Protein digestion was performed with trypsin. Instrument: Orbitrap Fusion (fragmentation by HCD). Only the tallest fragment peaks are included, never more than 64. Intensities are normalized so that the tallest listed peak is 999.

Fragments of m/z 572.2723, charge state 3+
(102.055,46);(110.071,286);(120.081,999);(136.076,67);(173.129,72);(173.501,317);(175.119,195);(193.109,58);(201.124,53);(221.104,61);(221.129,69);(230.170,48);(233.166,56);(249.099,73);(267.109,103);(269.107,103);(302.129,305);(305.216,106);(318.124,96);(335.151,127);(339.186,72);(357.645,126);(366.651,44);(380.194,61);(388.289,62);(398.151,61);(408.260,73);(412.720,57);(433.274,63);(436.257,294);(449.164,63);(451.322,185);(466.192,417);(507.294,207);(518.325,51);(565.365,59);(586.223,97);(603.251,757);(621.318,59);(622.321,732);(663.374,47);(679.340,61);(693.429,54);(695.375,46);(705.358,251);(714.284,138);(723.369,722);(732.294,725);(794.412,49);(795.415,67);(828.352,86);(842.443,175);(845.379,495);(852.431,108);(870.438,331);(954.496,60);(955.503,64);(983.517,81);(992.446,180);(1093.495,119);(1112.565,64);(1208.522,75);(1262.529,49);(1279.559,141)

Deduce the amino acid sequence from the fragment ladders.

For the precursor at m/z 572.2723 in charge state 3+, the neutral mass is 1713.795 Da.

y ladder, read from the C-terminal end, beginning with water plus a proton (19.018):
y1 175.119: +156.101 = R
y2 335.151: +160.032 = C(+57.02)
y3 466.192: +131.041 = M
y4 603.251: +137.059 = H
y5 732.294: +129.043 = E
y6 845.379: +113.085 = L/I
y7 992.446: +147.067 = F
y8 1093.495: +101.049 = T
y9 1208.522: +115.027 = D
y10 1279.559: +71.037 = A
From the last y ion up to MH+: 435.24 = M with the terminal +304.21

b ions read from the N-terminal end; the starting point is a proton (1.007):
b1 436.257: +435.250 = M with the terminal +304.21
b2 507.294: +71.037 = A
b3 622.321: +115.027 = D
b4 723.369: +101.048 = T
b5 870.438: +147.069 = F
b6 983.517: +113.079 = L/I
b7 1112.565: +129.048 = E

The peptide matched here is [TMTpro]-MADTFLEHMC[Carbamidomethyl]R; its mass is calculated as 1713.796 Da. The mass differences alone cannot distinguish L from I.

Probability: 99%
Fragment annotation:
| m/z | ion |
|---|---|
| 120.081 | F immonium |
| 603.251 | y4 |
| 622.321 | b3 |
| 732.294 | y5 |
| 723.369 | b4 |
| 845.379 | y6 |
| 466.192 | y3 |
| 870.438 | b5 |
| 302.129 | y4++ |
| 436.257 | b1 |
| 110.071 | H immonium |
| 705.358 | b4-H2O |
| 507.294 | b2 |
| 175.119 | y1 |
| 992.446 | y7 |
| 842.443 | a5 |
| 1279.559 | y10 |
| 714.284 | y5-H2O |
| 335.151 | y2 |
| 357.645 | y5-H2O++ |
| 1093.495 | y8 |
| 852.431 | b5-H2O |
| 305.216 | cleaved tag |
| 269.107 | int HM |
| 267.109 | int EH |
| 586.223 | y4-NH3 |
| 318.124 | y2-NH3 |
| 828.352 | y6-NH3 |
| 983.517 | b6 |
| 1208.522 | y9 |
| 249.099 | int EH-H2O |
| 408.260 | a1 |
| 1112.565 | b7 |
| 449.164 | y3-NH3 |
| 380.194 | int LEH |
| 398.151 | int EHM |
| 1262.529 | y10-NH3 |
| 695.375 | a4 |
| 102.055 | E immonium |
| 366.651 | y5++ |